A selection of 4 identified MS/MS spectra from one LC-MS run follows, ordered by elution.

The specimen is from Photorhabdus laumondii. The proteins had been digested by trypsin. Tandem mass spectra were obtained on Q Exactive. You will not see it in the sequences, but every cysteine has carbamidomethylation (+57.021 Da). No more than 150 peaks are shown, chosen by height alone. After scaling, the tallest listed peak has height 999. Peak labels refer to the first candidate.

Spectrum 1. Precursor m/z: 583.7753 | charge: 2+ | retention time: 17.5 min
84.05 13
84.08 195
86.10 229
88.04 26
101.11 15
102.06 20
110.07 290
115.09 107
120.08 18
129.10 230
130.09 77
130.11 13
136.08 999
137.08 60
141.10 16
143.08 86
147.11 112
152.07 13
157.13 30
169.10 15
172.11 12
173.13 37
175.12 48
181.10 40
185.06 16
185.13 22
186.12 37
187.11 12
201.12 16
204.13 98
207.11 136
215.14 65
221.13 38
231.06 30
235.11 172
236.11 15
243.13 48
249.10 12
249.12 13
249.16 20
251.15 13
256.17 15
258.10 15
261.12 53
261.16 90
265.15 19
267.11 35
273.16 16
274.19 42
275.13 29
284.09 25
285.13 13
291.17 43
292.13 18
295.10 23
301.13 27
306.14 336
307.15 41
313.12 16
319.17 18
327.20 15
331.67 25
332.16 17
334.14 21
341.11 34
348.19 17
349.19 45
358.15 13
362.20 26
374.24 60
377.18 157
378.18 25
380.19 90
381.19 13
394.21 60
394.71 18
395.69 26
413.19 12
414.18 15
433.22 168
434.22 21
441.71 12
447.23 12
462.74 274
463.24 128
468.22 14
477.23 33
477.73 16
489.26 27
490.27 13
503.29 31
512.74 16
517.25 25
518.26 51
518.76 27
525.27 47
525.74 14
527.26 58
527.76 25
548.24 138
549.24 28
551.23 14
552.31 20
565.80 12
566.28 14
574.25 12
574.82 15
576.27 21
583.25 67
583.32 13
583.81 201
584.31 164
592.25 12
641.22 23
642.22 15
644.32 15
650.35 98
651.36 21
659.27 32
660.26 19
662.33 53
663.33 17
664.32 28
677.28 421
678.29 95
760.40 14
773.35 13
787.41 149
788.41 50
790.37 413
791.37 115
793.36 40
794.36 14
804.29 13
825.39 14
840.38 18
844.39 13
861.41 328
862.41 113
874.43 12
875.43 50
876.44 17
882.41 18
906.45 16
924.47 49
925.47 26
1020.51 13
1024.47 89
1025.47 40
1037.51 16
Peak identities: 175.12 y(1) +R | 319.17 y(3) +GS | 433.22 y(4) +N | 548.24 y(5) +D | 677.28 y(6) +E | 790.37 y(7) +I | 395.69 y(7)^2+ | 861.41 y(8) +A | 1024.47 y(9) +Y | 512.74 y(9)^2+ | 143.08 b(2) +AA | 306.14 b(3) +Y | 377.18 b(4) +A | 490.27 b(5) +I | 659.27 y(6)-H2O | 660.26 y(6)-NH3 | 773.35 y(7)-NH3 | 844.39 y(8)-NH3 | 115.09 a(2) | 349.19 a(4) | 157.13 AI-CO internal | 185.13 AI internal | 207.11 AY-CO internal | 215.14 IE-CO internal | 235.11 AY internal | 243.13 IE internal | 348.19 YAI internal | 477.23 YAIE internal | 84.05 imm. E-H2O | 86.10 imm. L/I | 88.04 imm. D | 102.06 imm. E | 136.08 imm. Y | 137.08 imm. Y M+1 | 236.11 AY internal M+1 | 307.15 b(3) M+1 | 378.18 b(4) M+1 | 434.22 y(4) M+1 | 549.24 y(5) M+1 | 678.29 y(6) M+1 | 791.37 y(7) M+1 | 862.41 y(8) M+1 | 1025.47 y(9) M+1
Candidate: AAYAIEDNGSR, 0.99
Error: -0.3 ppm
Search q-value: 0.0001
Organism: Photorhabdus laumondii
Apparently also in the isolation window: YQDALENASR, 2+, precursor 583.78. Ions: 292.13 b(2) | 447.23 y(4) | 576.27 y(5) | 760.40 y(7) | 875.43 y(8)

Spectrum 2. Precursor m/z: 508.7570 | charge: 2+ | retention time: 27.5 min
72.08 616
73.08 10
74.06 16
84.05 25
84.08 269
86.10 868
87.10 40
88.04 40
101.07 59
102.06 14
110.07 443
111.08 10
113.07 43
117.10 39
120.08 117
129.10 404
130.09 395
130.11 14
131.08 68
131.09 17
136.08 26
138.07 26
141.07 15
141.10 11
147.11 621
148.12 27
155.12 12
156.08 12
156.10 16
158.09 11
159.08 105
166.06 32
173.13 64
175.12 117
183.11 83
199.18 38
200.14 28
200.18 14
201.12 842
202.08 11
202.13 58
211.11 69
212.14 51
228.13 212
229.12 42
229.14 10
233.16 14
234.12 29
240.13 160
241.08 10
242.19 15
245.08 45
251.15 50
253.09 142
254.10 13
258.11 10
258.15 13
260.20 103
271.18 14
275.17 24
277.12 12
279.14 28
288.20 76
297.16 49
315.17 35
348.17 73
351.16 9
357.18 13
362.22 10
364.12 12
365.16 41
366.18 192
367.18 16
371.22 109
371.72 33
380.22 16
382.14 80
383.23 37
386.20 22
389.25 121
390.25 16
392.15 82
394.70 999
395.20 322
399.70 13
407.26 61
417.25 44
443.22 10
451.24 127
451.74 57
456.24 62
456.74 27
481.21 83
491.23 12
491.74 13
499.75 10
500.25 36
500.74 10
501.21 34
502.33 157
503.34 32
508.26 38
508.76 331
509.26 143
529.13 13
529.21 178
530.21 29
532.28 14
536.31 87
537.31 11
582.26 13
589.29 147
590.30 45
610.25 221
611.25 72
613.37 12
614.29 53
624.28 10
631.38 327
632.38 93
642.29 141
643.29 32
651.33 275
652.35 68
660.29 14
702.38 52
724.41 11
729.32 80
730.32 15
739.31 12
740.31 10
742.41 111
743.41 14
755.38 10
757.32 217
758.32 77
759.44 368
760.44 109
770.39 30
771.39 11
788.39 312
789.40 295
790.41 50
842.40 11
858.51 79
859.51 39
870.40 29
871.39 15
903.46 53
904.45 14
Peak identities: 147.11 y(1) +K | 260.20 y(2) +L | 407.26 y(3) +F | 536.31 y(4) +E | 651.33 y(5) +D | 788.39 y(6) +H | 394.70 y(6)^2+ | 451.24 y(7)^2+ +I | 229.12 b(2) +DI | 366.18 b(3) +H | 481.21 b(4) +D | 610.25 b(5) +E | 757.32 b(6) +F | 870.40 b(7) +L | 129.10 y(1)-H2O | 130.09 y(1)-NH3 | 242.19 y(2)-H2O | 770.39 y(6)-H2O | 211.11 b(2)-H2O | 348.17 b(3)-H2O | 739.31 b(6)-H2O | 88.04 a(1) | 201.12 a(2) | 582.26 a(5) | 729.32 a(6) | 842.40 a(7) | 499.75 p-H2O^2+ | 508.76 p^2+ | 245.08 DE internal | 251.15 IH internal | 253.09 HD internal | 277.12 EF internal | 364.12 HDE-H2O internal | 382.14 HDE internal | 392.15 DEF internal | 529.21 HDEF internal | 84.05 imm. E-H2O | 84.08 imm. K-NH3 | 86.10 imm. L/I | 102.06 imm. E | 110.07 imm. H | 120.08 imm. F | 87.10 imm. L/I M+1 | 111.08 imm. H M+1 | 130.11 y(1)-H2O M+1 | 131.09 y(1)-NH3 M+1 | 148.12 y(1) M+1 | 202.13 a(2) M+1 | 254.10 HD internal M+1 | 367.18 b(3) M+1 | 395.20 y(6)^2+ M+1 | 451.74 y(7)^2+ M+1 | 509.26 p^2+ M+1 | 530.21 HDEF internal M+1 | 537.31 y(4) M+1 | 611.25 b(5) M+1 | 652.35 y(5) M+1 | 730.32 a(6) M+1 | 740.31 b(6)-H2O M+1 | 758.32 b(6) M+1 | 771.39 y(6)-H2O M+1 | 789.40 y(6) M+1 | 790.41 y(6) M+2 | 871.39 b(7) M+1
Candidate: DIHDEFLK, 0.99
Error: +2.0 ppm
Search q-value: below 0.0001
Organism: Photorhabdus laumondii
Apparently also in the isolation window: GTVQEITLR, 2+, precursor 508.79. Ions: 159.08 b(2) | 175.12 y(1) | 258.15 b(3) | 288.20 y(2) | 386.20 b(4) | 389.25 y(3) | 502.33 y(4) | 631.38 y(5) | 759.44 y(6) | 858.51 y(7)

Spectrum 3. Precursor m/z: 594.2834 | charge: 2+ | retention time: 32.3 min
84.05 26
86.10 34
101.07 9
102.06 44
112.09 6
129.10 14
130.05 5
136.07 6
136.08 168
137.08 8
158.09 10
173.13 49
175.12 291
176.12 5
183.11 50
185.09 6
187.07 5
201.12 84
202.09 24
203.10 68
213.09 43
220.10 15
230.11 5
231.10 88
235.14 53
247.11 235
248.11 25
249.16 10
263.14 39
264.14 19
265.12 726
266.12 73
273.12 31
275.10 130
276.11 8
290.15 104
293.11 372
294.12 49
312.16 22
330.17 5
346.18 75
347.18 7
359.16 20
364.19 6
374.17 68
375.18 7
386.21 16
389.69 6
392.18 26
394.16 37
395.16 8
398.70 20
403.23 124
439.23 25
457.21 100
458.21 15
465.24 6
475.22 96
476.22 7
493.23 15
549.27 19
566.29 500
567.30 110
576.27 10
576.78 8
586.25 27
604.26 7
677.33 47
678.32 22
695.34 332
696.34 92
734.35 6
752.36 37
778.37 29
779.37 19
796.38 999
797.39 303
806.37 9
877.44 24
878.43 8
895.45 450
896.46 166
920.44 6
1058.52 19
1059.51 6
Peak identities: 175.12 y(1) +R | 290.15 y(2) +D | 403.23 y(3) +I | 566.29 y(4) +Y | 695.34 y(5) +E | 796.38 y(6) +T | 398.70 y(6)^2+ | 895.45 y(7) +V | 1058.52 y(8) +Y | 293.11 b(2) +EY | 392.18 b(3) +V | 493.23 b(4) +T | 158.09 y(1)-NH3 | 273.12 y(2)-NH3 | 386.21 y(3)-NH3 | 549.27 y(4)-NH3 | 677.33 y(5)-H2O | 778.37 y(6)-H2O | 389.69 y(6)-H2O^2+ | 877.44 y(7)-H2O | 878.43 y(7)-NH3 | 439.23 y(7)-H2O^2+ | 275.10 b(2)-H2O | 374.17 b(3)-H2O | 475.22 b(4)-H2O | 604.26 b(5)-H2O | 102.06 a(1) | 265.12 a(2) | 364.19 a(3) | 465.24 a(4) | 173.13 VT-CO internal | 183.11 VT-H2O internal | 201.12 VT internal | 203.10 TE-CO internal | 213.09 TE-H2O internal | 231.10 TE internal | 235.14 YV-CO internal | 263.14 YV internal | 312.16 VTE-H2O internal | 330.17 VTE internal | 394.16 TEY internal | 84.05 imm. E-H2O | 86.10 imm. L/I | 112.09 imm. R-NH3 | 136.08 imm. Y | 137.08 imm. Y M+1 | 176.12 y(1) M+1 | 266.12 a(2) M+1 | 276.11 b(2)-H2O M+1 | 294.12 b(2) M+1 | 375.18 b(3)-H2O M+1 | 395.16 TEY internal M+1 | 476.22 b(4)-H2O M+1 | 567.30 y(4) M+1 | 678.32 y(5)-H2O M+1 | 696.34 y(5) M+1 | 779.37 y(6)-H2O M+1 | 797.39 y(6) M+1 | 896.46 y(7) M+1 | 1059.51 y(8) M+1
Candidate: EYVTEYIDR, 0.99
Error: +1.4 ppm
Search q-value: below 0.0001
Organism: Photorhabdus laumondii

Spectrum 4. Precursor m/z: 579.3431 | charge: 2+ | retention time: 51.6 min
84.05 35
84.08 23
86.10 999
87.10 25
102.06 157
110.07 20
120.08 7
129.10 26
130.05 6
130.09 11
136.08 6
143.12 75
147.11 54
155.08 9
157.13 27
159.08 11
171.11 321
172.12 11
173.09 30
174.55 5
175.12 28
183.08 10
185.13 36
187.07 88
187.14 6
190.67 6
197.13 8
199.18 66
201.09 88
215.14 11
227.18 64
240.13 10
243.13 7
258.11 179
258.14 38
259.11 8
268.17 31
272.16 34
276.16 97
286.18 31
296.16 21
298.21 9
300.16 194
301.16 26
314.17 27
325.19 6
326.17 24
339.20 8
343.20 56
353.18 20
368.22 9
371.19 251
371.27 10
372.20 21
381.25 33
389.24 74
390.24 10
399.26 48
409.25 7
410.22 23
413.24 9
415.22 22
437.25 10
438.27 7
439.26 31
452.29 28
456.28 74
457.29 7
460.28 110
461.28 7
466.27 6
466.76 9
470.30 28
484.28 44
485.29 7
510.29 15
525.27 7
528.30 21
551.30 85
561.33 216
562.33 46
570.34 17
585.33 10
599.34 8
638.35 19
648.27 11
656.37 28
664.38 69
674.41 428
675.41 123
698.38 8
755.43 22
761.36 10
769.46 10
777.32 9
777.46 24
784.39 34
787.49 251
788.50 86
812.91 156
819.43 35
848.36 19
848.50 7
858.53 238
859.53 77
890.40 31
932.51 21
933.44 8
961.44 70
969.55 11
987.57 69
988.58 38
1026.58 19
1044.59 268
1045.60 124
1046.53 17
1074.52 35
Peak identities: 147.11 y(1) +K | 276.16 y(2) +E | 389.24 y(3) +I | 460.28 y(4) +A | 561.33 y(5) +T | 674.41 y(6) +L | 787.49 y(7) +I | 858.53 y(8) +A | 987.57 y(9) +E | 1044.59 y(10) +G | 171.11 b(2) +LG | 300.16 b(3) +E | 371.19 b(4) +A | 484.28 b(5) +I | 129.10 y(1)-H2O | 130.09 y(1)-NH3 | 258.14 y(2)-H2O | 485.29 y(9)-H2O^2+ | 1026.58 y(10)-H2O | 353.18 b(4)-H2O | 466.27 b(5)-H2O | 143.12 a(2) | 272.16 a(3) | 343.20 a(4) | 456.28 a(5) | 570.34 p-H2O^2+ | 155.08 TA-H2O internal | 157.13 AI-CO internal | 159.08 GE-CO internal | 173.09 TA internal | 183.08 EA-H2O internal | 185.13 AI internal | 187.07 GE internal | 187.14 LT-CO internal | 197.13 LT-H2O internal | 199.18 IL-CO internal | 201.09 EA internal | 215.14 LT internal | 227.18 IL internal | 243.13 IE internal | 258.11 GEA internal | 268.17 LTA-H2O internal | 286.18 LTA internal | 296.16 EAI-H2O internal | 298.21 AIL internal | 314.17 EAI internal | 399.26 AILT internal | 415.22 TAIE internal | 84.05 imm. E-H2O | 84.08 imm. K-NH3 | 86.10 imm. L/I | 102.06 imm. E | 87.10 imm. L/I M+1 | 172.12 b(2) M+1 | 259.11 GEA internal M+1 | 301.16 b(3) M+1 | 372.20 b(4) M+1 | 390.24 y(3) M+1 | 457.29 a(5) M+1 | 461.28 y(4) M+1 | 562.33 y(5) M+1 | 675.41 y(6) M+1 | 788.50 y(7) M+1 | 859.53 y(8) M+1 | 988.58 y(9) M+1 | 1045.60 y(10) M+1
Candidate: LGEAILTAIEK, 0.99
Error: +1.1 ppm
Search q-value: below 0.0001
Organism: Photorhabdus laumondii